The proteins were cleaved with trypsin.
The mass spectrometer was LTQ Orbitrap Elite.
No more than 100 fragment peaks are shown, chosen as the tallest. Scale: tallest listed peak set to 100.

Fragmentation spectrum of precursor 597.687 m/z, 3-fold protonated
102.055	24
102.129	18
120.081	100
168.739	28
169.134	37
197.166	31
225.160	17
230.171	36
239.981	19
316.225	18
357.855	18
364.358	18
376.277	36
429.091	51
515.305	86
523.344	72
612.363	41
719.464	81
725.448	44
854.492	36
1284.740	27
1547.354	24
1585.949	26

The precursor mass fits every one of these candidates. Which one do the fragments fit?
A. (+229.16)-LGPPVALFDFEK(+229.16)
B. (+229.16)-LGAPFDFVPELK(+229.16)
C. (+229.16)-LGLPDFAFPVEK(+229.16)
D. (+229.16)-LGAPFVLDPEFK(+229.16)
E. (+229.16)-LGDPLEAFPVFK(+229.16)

Answer: E
A count of matched b and y ions gives 1 for A, 1 for B, 2 for C, 2 for D and 7 for E.

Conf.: secure, 99%
Peak labels: imm(E) (102.055), imm(F) (120.081), cleaved tag (230.171), y(1) (376.277), b(3) (515.305), y(2) (523.344), b(4) (612.363), y(4) (719.464), b(5) (725.448), b(6) (854.492)